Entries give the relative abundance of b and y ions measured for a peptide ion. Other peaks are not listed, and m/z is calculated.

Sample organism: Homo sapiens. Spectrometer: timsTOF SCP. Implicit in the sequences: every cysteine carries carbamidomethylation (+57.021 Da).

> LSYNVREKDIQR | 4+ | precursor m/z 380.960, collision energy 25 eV
303.1775: 416 "y2"
416.2616: 201 "y3"
472.7672: 999 "y7(2+)"
522.3015: 749 "y8(2+)"
531.2885: 375 "y4"
579.3229: 548 "y9(2+)"
660.8546: 652 "y10(2+)"
788.4261: 153 "y6"

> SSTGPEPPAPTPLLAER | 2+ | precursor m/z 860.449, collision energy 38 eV
304.1616: 999 "y2"
333.1405: 85 "b4"
375.1987: 792 "y3"
559.2358: 659 "b6"
656.2886: 547 "b7"
698.4196: 782 "y6"
799.4672: 622 "y7"
824.3785: 763 "b9"
896.5200: 377 "y8"
1064.6099: 320 "y10"
1161.6626: 490 "y11"
1232.6157: 85 "b13"

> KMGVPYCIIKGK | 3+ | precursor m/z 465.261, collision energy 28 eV
260.1427: 452 "b2"
332.2292: 643 "y3"
359.7177: 478 "y6(2+)"
416.2326: 652 "b4"
445.3133: 999 "y4"
489.7757: 608 "y8(2+)"
513.2853: 842 "b5"
539.3099: 304 "y9(2+)"
558.3973: 869 "y5"
633.3409: 87 "y11(2+)"
676.3487: 591 "b6"
718.4280: 417 "y6"
836.3793: 191 "b7"
881.4913: 400 "y7"
978.5441: 278 "y8"

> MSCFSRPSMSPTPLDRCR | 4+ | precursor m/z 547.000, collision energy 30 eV
246.1290: 605 "y3(2+)"
335.1496: 377 "y2"
408.7109: 549 "y6(2+)"
459.2347: 411 "y7(2+)"
477.2020: 294 "b8(2+)"
491.2507: 522 "y3"
507.7611: 999 "y8(2+)"
551.2771: 733 "y9(2+)"
606.2776: 272 "y4"
616.7974: 472 "y10(2+)"
660.3134: 555 "y11(2+)"
685.2885: 350 "b12(2+)"
708.8398: 427 "y12(2+)"
719.3617: 100 "y5"
769.3120: 111 "b6"
816.4145: 400 "y6"
917.4622: 55 "y7"
953.3968: 233 "b8"

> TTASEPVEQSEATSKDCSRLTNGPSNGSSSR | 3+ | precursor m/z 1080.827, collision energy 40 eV
490.2144: 999 "b5"
587.2672: 777 "b6"
815.3781: 317 "b8"
847.8792: 666 "y16(2+)"
1149.5223: 428 "y22(2+)"

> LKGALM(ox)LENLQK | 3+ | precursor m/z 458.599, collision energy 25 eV
275.1714: 320 "y2"
370.2449: 633 "b4"
372.7162: 120 "y6(2+)"
388.2554: 173 "y3"
483.3289: 406 "b5"
502.2984: 673 "y4"
630.3643: 533 "b6"
630.8527: 480 "y11(2+)"
631.3409: 999 "y5"
744.4250: 213 "y6"

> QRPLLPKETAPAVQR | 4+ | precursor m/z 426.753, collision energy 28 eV
285.1670: 411 "b2"
303.1775: 470 "y2"
382.2197: 375 "b3"
402.2459: 999 "y3"
473.2831: 588 "y4"
481.7927: 514 "b8(2+)"
495.3038: 397 "b4"
532.3166: 852 "b9(2+)"
570.3358: 264 "y5"
608.3879: 830 "b5"
641.3729: 279 "y6"
705.4406: 169 "b6"
999.5582: 154 "y9"

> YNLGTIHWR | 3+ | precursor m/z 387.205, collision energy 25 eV
361.1983: 414 "y2"
385.2088: 999 "y6(2+)"
498.2572: 393 "y3"
611.3412: 244 "y4"
712.3889: 606 "y5"

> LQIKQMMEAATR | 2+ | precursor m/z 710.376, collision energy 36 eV
242.1499: 559 "b2"
276.1666: 474 "y2"
347.2037: 462 "y3"
355.2340: 394 "b3"
418.2408: 999 "y4"
483.3289: 103 "b4"
547.2834: 411 "y5"
611.3875: 331 "b5"
678.3239: 599 "y6"
742.4280: 51 "b6"
809.3644: 662 "y7"
873.4685: 143 "b7"
937.4230: 285 "y8"
1065.5179: 291 "y9"
1178.6021: 251 "y10"

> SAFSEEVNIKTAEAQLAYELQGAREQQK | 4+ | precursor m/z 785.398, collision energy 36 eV
275.1714: 519 "y2"
306.1448: 527 "b3"
393.1768: 418 "b4"
403.2299: 356 "y3"
472.7491: 503 "y8(2+)"
522.2195: 372 "b5"
529.2911: 457 "y9(2+)"
532.2726: 256 "y4"
593.8124: 589 "y10(2+)"
651.2620: 178 "b6"
675.3441: 496 "y11(2+)"
688.3737: 449 "y5"
710.8626: 713 "y12(2+)"
759.4108: 759 "y6"
767.4046: 798 "y13(2+)"
816.4323: 503 "y7"
831.4339: 999 "y14(2+)"
864.3734: 77 "b8"
866.9525: 441 "y15(2+)"
931.4738: 441 "y16(2+)"
944.4908: 232 "y8"
966.9923: 387 "y17(2+)"
977.4575: 85 "b9"
1017.5162: 287 "y18(2+)"
1041.5049: 201 "b19(2+)"
1057.5748: 186 "y9"
1105.5524: 201 "b10"
1186.6174: 240 "y10"
1349.6808: 70 "y11"

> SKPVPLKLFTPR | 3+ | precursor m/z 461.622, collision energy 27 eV
272.1717: 661 "y2"
313.1870: 232 "b3"
373.2194: 197 "y3"
381.2371: 399 "y6(2+)"
412.2554: 464 "b4"
437.7791: 449 "y7(2+)"
486.3055: 802 "y8(2+)"
520.2878: 696 "y4"
535.8397: 257 "y9(2+)"
584.3661: 222 "y10(2+)"
622.3923: 156 "b6"
633.3719: 999 "y5"
761.4669: 272 "y6"
874.5509: 267 "y7"
971.6036: 262 "y8"

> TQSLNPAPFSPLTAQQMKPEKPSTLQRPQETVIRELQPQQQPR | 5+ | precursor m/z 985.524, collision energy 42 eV
230.1135: 999 "b2"
317.1456: 758 "b3"
430.2296: 538 "b4"
544.2725: 565 "b5"
712.3624: 407 "b7"
809.4152: 227 "b8"
956.4836: 344 "b9"
994.5428: 179 "y8"